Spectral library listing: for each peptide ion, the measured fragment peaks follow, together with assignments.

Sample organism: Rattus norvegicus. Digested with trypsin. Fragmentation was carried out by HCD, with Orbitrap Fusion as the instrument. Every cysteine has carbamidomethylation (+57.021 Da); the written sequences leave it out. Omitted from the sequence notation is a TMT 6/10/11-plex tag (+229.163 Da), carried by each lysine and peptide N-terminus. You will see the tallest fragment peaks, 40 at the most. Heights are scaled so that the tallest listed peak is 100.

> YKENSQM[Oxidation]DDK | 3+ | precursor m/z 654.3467
181.598 , 9
230.170 , 74 intact tag
273.212 , 7
361.753 , 6
365.239 , 11 a(1)
376.276 , 37 y(1)
393.234 , 7 b(1)
426.274 , 8
440.271 , 12 b(3)++
455.282 , 7
461.792 , 6
483.295 , 11
491.303 , 26 y(2)
497.292 , 14 b(4)++
526.811 , 23
540.809 , 13 b(5)++
549.322 , 11
562.331 , 8
590.317 , 16
590.840 , 27
604.663 , 13
604.838 , 17 b(6)++
606.330 , 15 y(3)
627.009 , 7
627.339 , 15
632.680 , 7
633.014 , 100 p-CH4SO+++
649.339 , 6
676.866 , 11
689.368 , 13 y(4)-CH4SO
703.870 , 13
752.904 , 6
761.383 , 16
770.388 , 8
834.433 , 8
836.358 , 8
861.443 , 9
869.957 , 24
870.453 , 36
1153.517 , 6
Probability correct: 99%

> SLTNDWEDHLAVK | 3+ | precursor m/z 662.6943
120.081 , 11
136.076 , 9
159.092 , 37 W immonium
175.119 , 14
181.599 , 7
183.149 , 7
188.160 , 7
223.155 , 12 int HL-CO
225.098 , 17 int DH-CO
230.170 , 74 intact tag
248.181 , 10
251.150 , 10 int HL
253.093 , 23 int DH
288.203 , 42
317.202 , 17 b(1)
329.239 , 7
376.277 , 77 y(1)
400.276 , 8
402.291 , 8 a(2)
430.287 , 19 b(2)
442.323 , 8
475.345 , 38 y(2)
513.334 , 11
531.334 , 16 b(3)
546.382 , 95 y(3)
645.378 , 14 b(4)
650.313 , 8
650.815 , 9
659.466 , 45 y(4)
664.311 , 11 b(9)++
670.435 , 7
679.369 , 8
727.456 , 10
736.391 , 12
737.394 , 12
760.404 , 100 b(5)
856.498 , 12
946.478 , 14 b(6)
1075.526 , 13 b(7)
1190.552 , 46 b(8)
Probability correct: 99%

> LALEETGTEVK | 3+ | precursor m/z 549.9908
120.081 , 9
141.066 , 7 int TG-H2O
159.076 , 5 int TG
167.081 , 6
175.119 , 7
183.113 , 9
185.092 , 6
195.076 , 8
203.102 , 8 int ET-CO
207.113 , 14
213.087 , 9 int ET-H2O
230.170 , 33 intact tag
231.097 , 5 int ET
241.082 , 6
242.113 , 14
270.108 , 8
315.259 , 8 a(1)
343.254 , 20 b(1)
372.727 , 5 y(5)-H2O++
376.276 , 100 y(1)
414.292 , 57 b(2)
434.752 , 5
475.344 , 82 y(2)
490.319 , 5
499.381 , 9 a(3)
527.376 , 72 b(3)
586.376 , 11 y(3)-H2O
604.387 , 31 y(3)
628.423 , 14 a(4)
656.418 , 87 b(4)
705.435 , 8 y(4)
744.446 , 13 y(5)-H2O
757.466 , 15 a(5)
762.456 , 11 y(5)
785.461 , 51 b(5)
858.513 , 5 a(6)
864.456 , 6
886.508 , 9 b(6)
943.530 , 9 b(7)
1026.567 , 8 b(8)-H2O
Probability correct: 99%

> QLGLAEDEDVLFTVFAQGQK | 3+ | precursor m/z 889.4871
120.081 , 36 F immonium
136.076 , 10
175.119 , 16
181.598 , 48
213.087 , 9
226.118 , 11
227.103 , 10
230.170 , 100 intact tag
245.077 , 13 int ED
248.181 , 13
316.114 , 9 int AED
358.229 , 20 b(1)
360.104 , 17 int DED
376.277 , 62 y(1)
471.313 , 18 b(2)
504.335 , 12 y(2)
528.335 , 22 b(3)
538.314 , 18
556.366 , 11
560.184 , 10
561.357 , 43 y(3)
613.423 , 10 a(4)
641.419 , 45 b(4)
689.415 , 21 y(4)
712.456 , 32 b(5)
752.351 , 13
753.389 , 14
754.354 , 12
760.453 , 16 y(5)
810.409 , 13
810.911 , 17
837.436 , 10
841.498 , 28 b(6)
866.437 , 14
907.521 , 26 y(6)
956.526 , 18 b(7)
995.479 , 13
1200.596 , 69 b(9)
1299.665 , 22 b(10)
1354.639 , 9
Probability correct: 99%

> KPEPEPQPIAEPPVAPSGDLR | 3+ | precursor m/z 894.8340
169.133 , 16
175.119 , 20 y(1)
183.149 , 34 int PI-CO
211.144 , 13 int PI
226.118 , 24 int PQ
227.103 , 19 int PE
230.170 , 65 intact tag
268.165 , 10 int PVA
280.220 , 13
282.181 , 12 int PIA
288.203 , 100 y(2)
294.181 , 16 int PPV
294.218 , 12 b(1)++
324.155 , 13 int PEP
357.141 , 20 int PSGD
365.219 , 26 int PPVA
393.268 , 24
407.266 , 38 b(3)++
455.792 , 13 b(4)++
506.316 , 39
520.313 , 58 b(5)++
559.433 , 22 a(1)
568.840 , 32 b(6)++
577.353 , 15
587.428 , 68 b(1)
618.871 , 28
627.310 , 10 y(6)-NH3
632.869 , 47 b(7)++
644.336 , 20 y(6)
715.373 , 18 y(7)
721.351 , 15
785.528 , 10 a(3)
813.523 , 23 b(3)
814.440 , 12 y(8)
911.493 , 27 y(9)
1008.545 , 77 y(10)
1011.623 , 16 a(5)
1039.618 , 23 b(5)
1208.623 , 11 y(12)
1418.760 , 10 y(14)
Probability correct: 99%